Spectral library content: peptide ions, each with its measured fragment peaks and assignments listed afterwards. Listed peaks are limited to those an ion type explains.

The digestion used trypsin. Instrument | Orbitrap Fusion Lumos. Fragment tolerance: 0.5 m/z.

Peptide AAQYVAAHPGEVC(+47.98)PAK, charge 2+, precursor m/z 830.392
-----
115.08   73 [a2]
129.12   122 [y1-18]
130.14   166 [y1-17]
143.12   106 [b2]
147.11   336 [y1]
200.19   78 [y2-18]
218.24   204 [y2]
271.20   293 [b3]
297.29   61 [y3-18]
315.28   1000 [y3]
406.26   59 [a4]
434.28   138 [b4]
466.26   199 [y4]
533.33   72 [b5]
604.37   57 [b6]
675.40   76 [b7]
784.46   91 [a8]
812.47   310 [b8]
813.41   105 [b8+i]
848.42   352 [y8]
967.47   77 [y9-18]
1095.58   88 [b11]
1127.50   91 [y11]
1194.59   129 [b12]
-----
Estimated confidence: 90%